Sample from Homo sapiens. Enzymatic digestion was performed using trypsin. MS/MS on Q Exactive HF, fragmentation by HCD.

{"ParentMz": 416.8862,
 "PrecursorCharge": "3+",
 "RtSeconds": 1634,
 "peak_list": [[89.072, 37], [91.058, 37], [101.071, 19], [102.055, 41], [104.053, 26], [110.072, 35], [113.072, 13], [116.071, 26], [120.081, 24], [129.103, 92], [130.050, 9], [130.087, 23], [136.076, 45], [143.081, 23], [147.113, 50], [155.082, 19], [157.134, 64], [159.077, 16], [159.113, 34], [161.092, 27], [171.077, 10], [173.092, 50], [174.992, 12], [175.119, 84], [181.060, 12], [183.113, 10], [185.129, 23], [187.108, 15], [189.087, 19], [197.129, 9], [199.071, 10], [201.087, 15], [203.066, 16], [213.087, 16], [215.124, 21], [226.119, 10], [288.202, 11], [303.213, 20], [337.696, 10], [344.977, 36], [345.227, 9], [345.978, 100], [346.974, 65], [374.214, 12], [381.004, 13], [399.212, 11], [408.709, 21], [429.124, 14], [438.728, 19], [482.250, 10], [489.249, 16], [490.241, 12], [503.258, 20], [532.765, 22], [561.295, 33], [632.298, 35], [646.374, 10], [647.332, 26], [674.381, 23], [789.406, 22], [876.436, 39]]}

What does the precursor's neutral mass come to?
1247.637 Da, found by subtracting 1.00728 from the m/z and multiplying the difference by 3.

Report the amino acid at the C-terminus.
Residue: lysine (K).

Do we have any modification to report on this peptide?
None.

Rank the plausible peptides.
IATSQDKKDDK
Certainty: secure, 98%
Not ruled out: nothing close

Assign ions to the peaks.
* 101.071 = Imm-Q
* 129.103 = y1-H2O
* 130.087 = y1-NH3
* 147.113 = y1
* 157.134 = a2
* 185.129 = b2
* 189.087 = y3++
* 438.728 = y7++
* 532.765 = y9++
* 876.436 = y7

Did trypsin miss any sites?
Total missed: 2 (after K7 and K8).

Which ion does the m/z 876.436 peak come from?
The peak at m/z 876.436 comes from y7, that is, the last 7 residues (QDKKDDK), charge 1+.

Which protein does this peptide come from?
Isoform 3 of Sodium/potassium-transporting ATPase subunit alpha-3 (ATP1A3, P13637-3), residues 11 to 21.

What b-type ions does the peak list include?
b2.